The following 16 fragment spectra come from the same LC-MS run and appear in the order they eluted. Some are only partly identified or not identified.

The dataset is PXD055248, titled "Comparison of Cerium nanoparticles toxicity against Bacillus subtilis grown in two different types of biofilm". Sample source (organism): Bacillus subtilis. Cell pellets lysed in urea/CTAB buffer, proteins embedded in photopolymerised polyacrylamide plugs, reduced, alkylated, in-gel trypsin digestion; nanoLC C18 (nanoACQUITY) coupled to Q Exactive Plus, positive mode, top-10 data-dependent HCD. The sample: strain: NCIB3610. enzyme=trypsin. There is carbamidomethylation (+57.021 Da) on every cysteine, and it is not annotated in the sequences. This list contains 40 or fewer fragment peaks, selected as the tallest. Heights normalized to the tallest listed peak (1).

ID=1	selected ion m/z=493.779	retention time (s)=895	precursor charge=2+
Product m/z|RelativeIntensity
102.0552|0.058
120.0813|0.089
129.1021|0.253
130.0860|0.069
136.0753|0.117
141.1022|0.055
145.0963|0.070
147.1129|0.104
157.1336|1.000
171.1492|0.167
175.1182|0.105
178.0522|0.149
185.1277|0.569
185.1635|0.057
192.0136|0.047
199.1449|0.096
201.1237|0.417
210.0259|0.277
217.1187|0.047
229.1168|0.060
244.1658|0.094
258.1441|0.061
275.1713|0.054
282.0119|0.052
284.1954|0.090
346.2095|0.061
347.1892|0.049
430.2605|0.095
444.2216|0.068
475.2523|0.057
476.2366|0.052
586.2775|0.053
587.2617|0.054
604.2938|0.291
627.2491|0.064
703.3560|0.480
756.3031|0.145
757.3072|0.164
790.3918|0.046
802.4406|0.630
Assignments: 147.1129 y1 | 275.1713 y2 | 346.2095 y3 | 475.2523 y4 | 604.2938 y5 | 703.3560 y6 | 802.4406 y7 | 185.1277 b2 | 284.1954 b3 | 129.1021 y1-H2O | 130.0860 y1-NH3 | 258.1441 y2-NH3 | 586.2775 y5-H2O | 587.2617 y5-NH3 | 157.1336 a2 | 171.1492 int. VV-CO | 199.1449 int. VV | 201.1237 int. VQ[Deamidated]-CO | 229.1168 int. VQ[Deamidated] | 102.0552 E immonium
Call: AIVVQ[Deamidated]EAQK
Chance of being right: 85%
Runners-up: AIVVQEAQ[Deamidated]K - 5%
PTMs: deamidation on Q5

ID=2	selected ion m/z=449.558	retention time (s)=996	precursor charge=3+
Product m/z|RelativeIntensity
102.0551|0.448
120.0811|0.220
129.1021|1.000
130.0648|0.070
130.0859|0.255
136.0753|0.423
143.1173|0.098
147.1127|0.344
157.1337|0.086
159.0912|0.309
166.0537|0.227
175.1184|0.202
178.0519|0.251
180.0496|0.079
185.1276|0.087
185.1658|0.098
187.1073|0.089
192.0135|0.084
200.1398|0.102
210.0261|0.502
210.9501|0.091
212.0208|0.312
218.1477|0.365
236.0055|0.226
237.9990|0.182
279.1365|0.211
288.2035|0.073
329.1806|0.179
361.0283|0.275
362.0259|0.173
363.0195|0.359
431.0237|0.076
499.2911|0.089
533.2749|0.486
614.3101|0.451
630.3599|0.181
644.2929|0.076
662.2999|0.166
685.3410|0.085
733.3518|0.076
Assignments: 147.1127 y1 | 218.1477 y2 | 533.2749 y4 | 733.3518 y6 | 200.1398 b2 | 499.2911 b5 | 614.3101 b6 | 685.3410 b7 | 129.1021 y1-H2O | 130.0859 y1-NH3 | 329.1806 y3-H2O | 644.2929 y5-H2O | 102.0551 E immonium | 159.0912 W immonium
Call: KALEGDAEWEAK
Chance of being right: 99%
PTMs: none; Cleavage: one end was not made by the enzyme

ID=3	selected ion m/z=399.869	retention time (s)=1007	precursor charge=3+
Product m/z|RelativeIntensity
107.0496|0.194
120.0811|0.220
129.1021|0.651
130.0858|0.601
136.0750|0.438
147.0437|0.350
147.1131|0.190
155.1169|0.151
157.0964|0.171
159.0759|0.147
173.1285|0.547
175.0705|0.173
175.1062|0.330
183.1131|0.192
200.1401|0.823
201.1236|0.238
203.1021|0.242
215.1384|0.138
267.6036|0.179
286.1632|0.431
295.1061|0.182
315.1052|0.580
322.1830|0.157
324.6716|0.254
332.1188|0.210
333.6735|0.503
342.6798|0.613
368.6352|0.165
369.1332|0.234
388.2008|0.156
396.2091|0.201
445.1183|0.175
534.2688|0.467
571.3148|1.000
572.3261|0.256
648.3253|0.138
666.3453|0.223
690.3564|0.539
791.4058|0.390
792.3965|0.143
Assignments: 147.1131 y1 | 129.1021 y1-H2O | 130.0858 y1-NH3 | 175.0705 a2 | 120.0811 F immonium
Call: DSELTDKFNK as its M+1 isotope
Chance of being right: 35%
Runners-up: SAFTRVMEEK - 15%

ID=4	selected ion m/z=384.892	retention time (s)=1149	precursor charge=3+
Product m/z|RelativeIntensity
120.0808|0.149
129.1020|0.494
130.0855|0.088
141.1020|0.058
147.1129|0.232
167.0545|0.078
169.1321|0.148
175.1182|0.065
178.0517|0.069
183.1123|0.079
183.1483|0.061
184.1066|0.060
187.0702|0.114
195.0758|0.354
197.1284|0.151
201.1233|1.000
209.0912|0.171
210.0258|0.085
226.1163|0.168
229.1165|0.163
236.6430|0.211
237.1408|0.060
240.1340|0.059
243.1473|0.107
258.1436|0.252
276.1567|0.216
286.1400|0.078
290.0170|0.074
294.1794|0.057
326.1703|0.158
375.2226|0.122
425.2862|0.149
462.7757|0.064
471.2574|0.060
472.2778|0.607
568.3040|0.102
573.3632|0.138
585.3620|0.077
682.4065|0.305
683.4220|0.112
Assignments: 147.1129 y1 | 276.1567 y2 | 375.2226 y3 | 472.2778 y4 | 236.6430 y4++ | 585.3620 y5 | 682.4065 y6 | 462.7757 y8++ | 229.1165 b2 | 471.2574 b4 | 568.3040 b5 | 129.1020 y1-H2O | 130.0855 y1-NH3 | 258.1436 y2-H2O | 201.1233 a2 | 169.1321 int. PV-CO | 197.1284 int. PV | 243.1473 int. NK | 326.1703 int. PVE
Call: DLNKPLPVEK
Chance of being right: 99%
PTMs: none; Cleavage: one end was not made by the enzyme

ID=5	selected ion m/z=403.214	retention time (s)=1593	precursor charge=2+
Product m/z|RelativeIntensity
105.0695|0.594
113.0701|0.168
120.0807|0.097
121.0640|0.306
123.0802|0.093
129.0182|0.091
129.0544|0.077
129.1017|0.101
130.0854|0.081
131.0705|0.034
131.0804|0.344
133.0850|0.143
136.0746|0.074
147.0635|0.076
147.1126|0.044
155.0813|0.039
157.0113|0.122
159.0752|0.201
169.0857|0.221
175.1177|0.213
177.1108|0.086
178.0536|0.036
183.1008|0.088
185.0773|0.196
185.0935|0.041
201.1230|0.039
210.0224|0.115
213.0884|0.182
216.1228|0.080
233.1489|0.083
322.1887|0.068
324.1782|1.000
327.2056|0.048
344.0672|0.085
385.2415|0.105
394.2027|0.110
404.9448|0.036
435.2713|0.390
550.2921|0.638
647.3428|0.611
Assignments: 175.1177 y1 | 322.1887 y2 | 435.2713 y3 | 550.2921 y4 | 647.3428 y5 | 324.1782 y5++ | 159.0752 b2 | 131.0804 a2 | 394.2027 p-H2O++ | 120.0807 F immonium
Call: GTPDLFR
Chance of being right: 98%
PTMs: none; Cleavage: one end was not made by the enzyme

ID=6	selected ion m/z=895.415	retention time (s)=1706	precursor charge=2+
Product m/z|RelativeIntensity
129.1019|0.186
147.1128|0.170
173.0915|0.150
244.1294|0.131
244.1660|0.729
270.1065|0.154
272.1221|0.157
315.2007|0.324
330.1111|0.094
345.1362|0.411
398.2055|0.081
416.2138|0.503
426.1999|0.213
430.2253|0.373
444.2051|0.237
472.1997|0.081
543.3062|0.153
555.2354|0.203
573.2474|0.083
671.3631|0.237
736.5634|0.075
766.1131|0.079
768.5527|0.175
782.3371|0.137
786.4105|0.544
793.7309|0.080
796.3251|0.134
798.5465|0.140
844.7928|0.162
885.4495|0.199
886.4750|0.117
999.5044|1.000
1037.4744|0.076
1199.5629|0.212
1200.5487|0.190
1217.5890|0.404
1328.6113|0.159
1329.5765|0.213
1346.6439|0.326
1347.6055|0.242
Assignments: 147.1128 y1 | 244.1660 y2 | 315.2007 y3 | 430.2253 y4 | 543.3062 y5 | 671.3631 y6 | 786.4105 y7 | 885.4495 y8 | 999.5044 y9 | 1217.5890 y10 | 1346.6439 y11 | 173.0915 b2 | 345.1362 b4 | 444.2051 b5 | 573.2474 b6 | 129.1019 y1-H2O | 1199.5629 y10-H2O | 1200.5487 y10-NH3 | 1328.6113 y11-H2O | 1329.5765 y11-NH3 | 270.1065 b3-H2O | 426.1999 b5-H2O | 555.2354 b6-H2O | 416.2138 a5 | 272.1221 int. DGV | 472.1997 int. DQID
Call: ATDGVEW[Dioxidation]NVDQIDAPK
Chance of being right: 90%
PTMs: dioxidation on W7

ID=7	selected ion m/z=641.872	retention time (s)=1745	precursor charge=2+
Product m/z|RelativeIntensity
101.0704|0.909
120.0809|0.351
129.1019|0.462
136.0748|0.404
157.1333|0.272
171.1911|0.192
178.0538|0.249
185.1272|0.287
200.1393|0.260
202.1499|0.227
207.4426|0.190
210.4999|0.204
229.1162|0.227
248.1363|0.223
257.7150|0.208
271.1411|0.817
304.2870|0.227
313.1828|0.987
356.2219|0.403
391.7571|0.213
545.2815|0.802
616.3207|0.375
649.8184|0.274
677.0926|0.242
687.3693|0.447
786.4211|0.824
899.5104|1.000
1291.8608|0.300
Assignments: 545.2815 y5 | 616.3207 y6 | 687.3693 y7 | 786.4211 y8 | 899.5104 y9 | 271.1411 b3 | 200.1393 y2-H2O | 129.1019 a2
Call: VGNIIVAAPTQ[Deamidated]AK
Chance of being right: 85%
PTMs: deamidation on Q11

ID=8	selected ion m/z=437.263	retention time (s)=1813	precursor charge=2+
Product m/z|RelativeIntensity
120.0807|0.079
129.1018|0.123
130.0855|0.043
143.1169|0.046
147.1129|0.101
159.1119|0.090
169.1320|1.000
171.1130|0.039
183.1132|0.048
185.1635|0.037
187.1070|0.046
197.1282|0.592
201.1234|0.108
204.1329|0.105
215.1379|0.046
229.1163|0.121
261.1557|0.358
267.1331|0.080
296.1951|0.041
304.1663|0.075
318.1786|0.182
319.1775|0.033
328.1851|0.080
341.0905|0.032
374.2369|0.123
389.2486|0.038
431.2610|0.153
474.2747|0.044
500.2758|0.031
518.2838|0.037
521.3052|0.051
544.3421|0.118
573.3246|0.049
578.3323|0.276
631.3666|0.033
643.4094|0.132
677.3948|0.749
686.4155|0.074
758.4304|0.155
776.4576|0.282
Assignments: 147.1129 y1 | 204.1329 y2 | 261.1557 y3 | 374.2369 y4 | 521.3052 y5 | 578.3323 y6 | 677.3948 y7 | 776.4576 y8 | 197.1282 b2 | 296.1951 b3 | 500.2758 b5 | 129.1018 y1-H2O | 130.0855 y1-NH3 | 187.1070 y2-NH3 | 169.1320 a2 | 143.1169 int. IG-CO | 171.1130 int. IG | 304.1663 int. VGF | 318.1786 int. GFI | 120.0807 F immonium
Call: PVVGFIGGK
Chance of being right: 99%
PTMs: none

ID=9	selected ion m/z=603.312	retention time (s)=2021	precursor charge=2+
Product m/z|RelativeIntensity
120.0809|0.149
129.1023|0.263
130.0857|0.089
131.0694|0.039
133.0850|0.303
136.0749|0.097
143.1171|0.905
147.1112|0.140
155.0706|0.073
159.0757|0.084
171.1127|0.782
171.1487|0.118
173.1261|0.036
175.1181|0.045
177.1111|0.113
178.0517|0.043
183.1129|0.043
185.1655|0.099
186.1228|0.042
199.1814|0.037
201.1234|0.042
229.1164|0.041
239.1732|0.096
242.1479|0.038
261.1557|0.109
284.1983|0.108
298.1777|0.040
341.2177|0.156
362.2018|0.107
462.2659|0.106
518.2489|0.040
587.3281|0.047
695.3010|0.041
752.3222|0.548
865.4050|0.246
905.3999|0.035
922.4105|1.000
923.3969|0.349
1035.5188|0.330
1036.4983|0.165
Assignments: 147.1112 y1 | 261.1557 y2 | 362.2018 y3 | 695.3010 y5 | 752.3222 y6 | 865.4050 y7 | 922.4105 y8 | 1035.5188 y9 | 518.2489 y9++ | 171.1127 b2 | 284.1983 b3 | 341.2177 b4 | 129.1023 y1-H2O | 130.0857 y1-NH3 | 905.3999 y8-NH3 | 143.1171 a2
Call: AVIGLGW[Dioxidation]DTNK
Chance of being right: 90%
PTMs: dioxidation on W7

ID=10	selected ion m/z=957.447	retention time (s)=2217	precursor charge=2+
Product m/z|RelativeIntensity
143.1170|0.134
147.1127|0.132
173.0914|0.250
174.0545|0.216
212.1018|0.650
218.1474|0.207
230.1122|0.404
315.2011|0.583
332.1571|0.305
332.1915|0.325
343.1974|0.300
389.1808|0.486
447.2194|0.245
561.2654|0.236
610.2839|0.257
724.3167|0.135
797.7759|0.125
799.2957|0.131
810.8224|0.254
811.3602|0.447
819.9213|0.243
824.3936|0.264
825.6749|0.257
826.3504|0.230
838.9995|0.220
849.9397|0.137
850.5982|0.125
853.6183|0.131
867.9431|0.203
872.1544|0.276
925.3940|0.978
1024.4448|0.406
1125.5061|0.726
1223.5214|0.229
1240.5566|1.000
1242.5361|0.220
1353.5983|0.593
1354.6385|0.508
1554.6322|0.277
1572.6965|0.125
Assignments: 147.1127 y1 | 218.1474 y2 | 332.1915 y3 | 447.2194 y4 | 610.2839 y5 | 724.3167 y6 | 811.3602 y7 | 925.3940 y8 | 1125.5061 y10 | 1240.5566 y11 | 173.0914 b2 | 230.1122 b3 | 343.1974 b4 | 561.2654 b5 | 1223.5214 y11-NH3 | 212.1018 b3-H2O | 315.2011 a4 | 332.1571 int. LW[Dioxidation] | 389.1808 int. GLW[Dioxidation]
Call: ATGLW[Dioxidation]LDTVNSNYDNAK
Chance of being right: 90%
PTMs: dioxidation on W5

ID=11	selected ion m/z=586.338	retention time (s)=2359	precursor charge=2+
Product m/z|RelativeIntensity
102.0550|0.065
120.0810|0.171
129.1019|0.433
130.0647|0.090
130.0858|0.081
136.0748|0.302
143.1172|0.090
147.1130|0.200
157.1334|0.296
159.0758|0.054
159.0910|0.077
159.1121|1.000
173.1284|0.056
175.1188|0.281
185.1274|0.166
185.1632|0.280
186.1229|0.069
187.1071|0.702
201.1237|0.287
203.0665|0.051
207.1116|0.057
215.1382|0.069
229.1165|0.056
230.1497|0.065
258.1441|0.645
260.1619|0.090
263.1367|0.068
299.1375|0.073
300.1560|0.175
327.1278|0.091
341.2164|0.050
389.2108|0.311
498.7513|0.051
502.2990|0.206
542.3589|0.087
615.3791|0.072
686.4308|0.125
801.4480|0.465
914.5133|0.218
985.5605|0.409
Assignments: 147.1130 y1 | 389.2108 y3 | 502.2990 y4 | 615.3791 y5 | 686.4308 y6 | 801.4480 y7 | 914.5133 y8 | 985.5605 y9 | 187.1071 b2 | 258.1441 b3 | 129.1019 y1-H2O | 130.0858 y1-NH3 | 159.1121 a2 | 230.1497 a3 | 157.1334 int. AI-CO | 185.1274 int. AI | 201.1237 int. ID-CO | 229.1165 int. ID | 300.1560 int. AID | 341.2164 int. ILN
Call: SVAIDAILNQK
Chance of being right: 99%
PTMs: none; Cleavage: one end was not made by the enzyme

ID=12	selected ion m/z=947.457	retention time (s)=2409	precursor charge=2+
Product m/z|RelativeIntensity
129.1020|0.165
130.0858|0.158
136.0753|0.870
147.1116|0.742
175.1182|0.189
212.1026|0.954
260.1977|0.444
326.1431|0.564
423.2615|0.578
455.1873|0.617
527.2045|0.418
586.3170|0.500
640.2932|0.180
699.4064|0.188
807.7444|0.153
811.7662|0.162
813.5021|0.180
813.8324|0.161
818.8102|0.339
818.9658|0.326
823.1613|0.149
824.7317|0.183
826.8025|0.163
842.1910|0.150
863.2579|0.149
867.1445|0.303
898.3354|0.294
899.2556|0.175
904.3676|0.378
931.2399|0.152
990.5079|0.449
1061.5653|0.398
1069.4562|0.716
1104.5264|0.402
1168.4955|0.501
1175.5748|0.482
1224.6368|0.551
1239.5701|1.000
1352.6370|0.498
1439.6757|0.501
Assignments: 147.1116 y1 | 260.1977 y2 | 423.2615 y3 | 586.3170 y4 | 699.4064 y5 | 1061.5653 y8 | 1224.6368 y9 | 212.1026 b2 | 326.1431 b3 | 455.1873 b4 | 904.3676 b8 | 129.1020 y1-H2O | 130.0858 y1-NH3 | 136.0753 Y immonium
Call: PNNESQYAYQLYYIK
Chance of being right: 99%
PTMs: none; Cleavage: one end was not made by the enzyme

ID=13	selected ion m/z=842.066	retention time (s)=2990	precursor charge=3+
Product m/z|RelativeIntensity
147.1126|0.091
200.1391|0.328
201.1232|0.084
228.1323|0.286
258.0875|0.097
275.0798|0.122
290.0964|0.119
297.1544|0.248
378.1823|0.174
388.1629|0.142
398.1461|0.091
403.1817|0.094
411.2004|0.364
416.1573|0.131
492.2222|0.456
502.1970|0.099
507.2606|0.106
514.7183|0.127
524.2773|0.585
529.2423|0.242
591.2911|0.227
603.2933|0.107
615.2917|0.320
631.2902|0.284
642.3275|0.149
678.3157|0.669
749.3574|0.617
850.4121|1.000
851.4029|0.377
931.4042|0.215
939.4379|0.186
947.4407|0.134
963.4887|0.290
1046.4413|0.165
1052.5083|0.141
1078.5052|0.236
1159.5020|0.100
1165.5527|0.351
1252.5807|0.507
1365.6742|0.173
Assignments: 147.1126 y1 | 378.1823 y3 | 492.2222 y4 | 591.2911 y5 | 678.3157 y6 | 749.3574 y7 | 850.4121 y8 | 963.4887 y9 | 1078.5052 y10 | 1165.5527 y11 | 1252.5807 y12 | 1365.6742 y13 | 228.1323 b2 | 388.1629 b3 | 615.2917 b5 | 1046.4413 b9 | 1159.5020 b10 | 201.1232 y2-NH3 | 200.1391 a2 | 275.0798 int. CN | 290.0964 int. SSD | 403.1817 int. LSSD
Call: NLCNIP[Oxidation]CSALLSSDITASVNCAK
Chance of being right: 70%

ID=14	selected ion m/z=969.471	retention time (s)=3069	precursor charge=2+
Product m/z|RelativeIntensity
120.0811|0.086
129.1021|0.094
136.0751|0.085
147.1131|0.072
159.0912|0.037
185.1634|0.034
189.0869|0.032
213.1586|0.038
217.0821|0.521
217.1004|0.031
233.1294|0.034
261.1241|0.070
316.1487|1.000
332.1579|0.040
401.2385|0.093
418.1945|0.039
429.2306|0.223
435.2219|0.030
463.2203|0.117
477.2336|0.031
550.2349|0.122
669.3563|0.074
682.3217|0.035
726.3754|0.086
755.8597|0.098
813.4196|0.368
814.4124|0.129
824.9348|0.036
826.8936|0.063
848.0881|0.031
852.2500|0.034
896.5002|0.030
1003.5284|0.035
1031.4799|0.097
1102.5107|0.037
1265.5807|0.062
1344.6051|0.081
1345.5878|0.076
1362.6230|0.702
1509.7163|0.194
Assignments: 147.1131 y1 | 669.3563 y5 | 726.3754 y6 | 813.4196 y7 | 1031.4799 y8 | 1102.5107 y9 | 1265.5807 y10 | 1362.6230 y11 | 1509.7163 y12 | 217.0821 b2 | 316.1487 b3 | 429.2306 b4 | 129.1021 y1-H2O | 1344.6051 y11-H2O | 1345.5878 y11-NH3 | 189.0869 a2 | 401.2385 a4 | 185.1634 int. VI-CO | 213.1586 int. VI | 233.1294 int. PY-CO | 261.1241 int. PY | 332.1579 int. PYA | 120.0811 F immonium | 136.0751 Y immonium | 159.0912 W immonium
Call: SEVIFPYAW[Dioxidation]SGPYYVK
Chance of being right: 90%
PTMs: dioxidation on W9

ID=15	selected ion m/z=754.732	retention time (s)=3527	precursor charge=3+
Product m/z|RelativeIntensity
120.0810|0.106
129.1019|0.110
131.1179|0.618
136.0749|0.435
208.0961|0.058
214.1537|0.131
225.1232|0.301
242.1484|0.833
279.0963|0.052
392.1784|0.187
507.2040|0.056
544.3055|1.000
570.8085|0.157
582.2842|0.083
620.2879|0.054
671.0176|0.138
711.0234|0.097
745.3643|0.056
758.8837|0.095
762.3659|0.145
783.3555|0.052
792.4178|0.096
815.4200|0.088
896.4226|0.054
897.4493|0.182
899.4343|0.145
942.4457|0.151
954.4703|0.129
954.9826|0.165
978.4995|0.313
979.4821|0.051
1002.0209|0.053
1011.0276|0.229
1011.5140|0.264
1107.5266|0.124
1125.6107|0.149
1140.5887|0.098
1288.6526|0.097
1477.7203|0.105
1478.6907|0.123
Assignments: 544.3055 y5 | 762.3659 y6 | 899.4343 y7 | 1125.6107 y9 | 1288.6526 y10 | 758.8837 y12++ | 815.4200 y13++ | 954.4703 y15++ | 1011.0276 y16++ | 242.1484 b2 | 129.1019 y1-H2O | 745.3643 y6-NH3 | 1002.0209 y16-H2O++ | 225.1232 b2-NH3 | 214.1537 a2 | 279.0963 int. DY | 392.1784 int. LDY | 507.2040 int. DYLD | 136.0749 Y immonium
Call: LQLDYLDLYLIHW[Dioxidation]PGKDK
Chance of being right: 90%
PTMs: dioxidation on W13

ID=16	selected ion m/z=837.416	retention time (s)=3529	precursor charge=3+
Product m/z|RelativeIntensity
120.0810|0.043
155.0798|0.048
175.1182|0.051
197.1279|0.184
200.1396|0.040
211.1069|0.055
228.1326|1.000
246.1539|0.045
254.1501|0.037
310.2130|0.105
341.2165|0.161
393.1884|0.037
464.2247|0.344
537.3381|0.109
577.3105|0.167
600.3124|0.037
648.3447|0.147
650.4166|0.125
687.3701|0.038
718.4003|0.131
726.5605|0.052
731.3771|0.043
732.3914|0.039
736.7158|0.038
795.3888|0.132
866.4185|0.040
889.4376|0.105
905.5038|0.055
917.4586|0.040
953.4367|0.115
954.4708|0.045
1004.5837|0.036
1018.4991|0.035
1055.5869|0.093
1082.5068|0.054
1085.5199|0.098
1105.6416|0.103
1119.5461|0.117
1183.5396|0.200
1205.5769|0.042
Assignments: 175.1182 y1 | 246.1539 y2 | 795.3888 y7 | 866.4185 y8 | 953.4367 y9 | 1082.5068 y10 | 1183.5396 y11 | 1085.5199 y21++ | 228.1326 b2 | 341.2165 b3 | 537.3381 b5 | 650.4166 b6 | 211.1069 b2-NH3 | 200.1396 a2 | 197.1279 int. PV | 310.2130 int. IPV
Call: LNIPVISAGM[Oxidation]DTVTESAMAIAM[Dioxidation]AR
Chance of being right: 20%
Runners-up: LNIPVISAGM[Oxidation]DTVTESAM[Dioxidation]AIAMAR - 20%